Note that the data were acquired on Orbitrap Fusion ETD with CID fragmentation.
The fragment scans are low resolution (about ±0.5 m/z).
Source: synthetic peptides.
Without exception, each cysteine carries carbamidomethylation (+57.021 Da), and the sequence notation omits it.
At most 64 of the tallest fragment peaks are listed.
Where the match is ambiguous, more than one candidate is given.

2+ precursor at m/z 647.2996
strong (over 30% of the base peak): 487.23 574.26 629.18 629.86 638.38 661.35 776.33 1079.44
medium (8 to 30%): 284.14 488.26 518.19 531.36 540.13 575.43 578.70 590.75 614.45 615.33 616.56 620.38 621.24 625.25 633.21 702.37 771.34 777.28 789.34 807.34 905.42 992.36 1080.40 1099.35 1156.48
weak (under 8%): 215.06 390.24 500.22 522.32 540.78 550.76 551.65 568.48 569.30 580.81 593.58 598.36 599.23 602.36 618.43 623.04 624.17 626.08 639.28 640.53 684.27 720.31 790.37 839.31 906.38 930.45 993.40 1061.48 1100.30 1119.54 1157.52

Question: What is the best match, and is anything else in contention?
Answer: ITSSEDSSPSQR
P(correct): 99%

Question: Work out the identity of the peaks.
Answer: y3 390.24, y4 487.23, y5 574.26, y6 661.35, y7 776.33, y8 905.42, y9 992.36, y10 1079.44, y10 2+ 540.13, y11 2+ 590.75, b2 215.06, b5 518.19, b6 633.21, b7 720.31, b8 807.34, b11 1119.54, y10-H2O 1061.48, y10-H2O 2+ 531.36, b3-H2O 284.14, b5-H2O 500.22, b8-H2O 789.34, prec-H2O 2+ 638.38, y4 13C 488.26, y5 13C 575.43, y7 13C 777.28, b8-H2O 13C 790.37, y8 13C 906.38, y9 13C 993.40, y10 13C 1080.40